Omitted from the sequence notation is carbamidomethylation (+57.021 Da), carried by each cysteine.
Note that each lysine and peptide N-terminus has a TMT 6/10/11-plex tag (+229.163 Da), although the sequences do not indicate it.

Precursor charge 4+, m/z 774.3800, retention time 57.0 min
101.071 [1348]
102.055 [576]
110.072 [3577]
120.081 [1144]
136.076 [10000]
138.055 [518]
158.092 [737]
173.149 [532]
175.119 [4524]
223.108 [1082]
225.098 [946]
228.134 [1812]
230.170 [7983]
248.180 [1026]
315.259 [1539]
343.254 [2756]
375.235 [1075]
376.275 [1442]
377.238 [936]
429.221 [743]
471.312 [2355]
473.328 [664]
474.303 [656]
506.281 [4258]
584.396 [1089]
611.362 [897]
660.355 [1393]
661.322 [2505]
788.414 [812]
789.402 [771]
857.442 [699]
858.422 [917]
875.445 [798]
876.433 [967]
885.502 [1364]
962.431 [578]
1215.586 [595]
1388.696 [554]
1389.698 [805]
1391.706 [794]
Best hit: FEPGQSYAGVVQYSHSQMQEHVSLR at M+1 (0.35) or FEPGQSYAGVVQYSHSQMQ(+0.98)EHVSLR (0.25) or FEPGQSYAGVVQYSHSQ(+0.98)MQEHVSLR (0.20)
Species: Homo sapiens
Assigned peaks (top candidate): [(101.071, "imm(Q)"), (102.055, "imm(E)"), (110.072, "imm(H)"), (120.081, "imm(F)"), (136.076, "imm(Y)"), (158.092, "y_1-NH3"), (175.119, "y_1"), (225.098, "int(SH)"), (228.134, "int(VQ)"), (230.170, "tag ion"), (375.235, "y_3"), (377.238, "b_1"), (474.303, "y_4"), (506.281, "b_2"), (611.362, "y_5"), (660.355, "b_4"), (788.414, "b_5"), (857.442, "b_6-H2O"), (858.422, "b_6-NH3"), (875.445, "b_6")]

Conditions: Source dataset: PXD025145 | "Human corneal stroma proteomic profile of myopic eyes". The biological material was derived from Homo sapiens. Sample conditions: run type: fraction series; material: corneal stroma tissue (surgical lenticule); clinical group: myopia; tmt channels: low myopia (3 pools) and high myopia (3 pools); fraction: fraction 8. Enzyme used for proteolysis: trypsin. MS2 spectra: HCD, acquired on Q Exactive.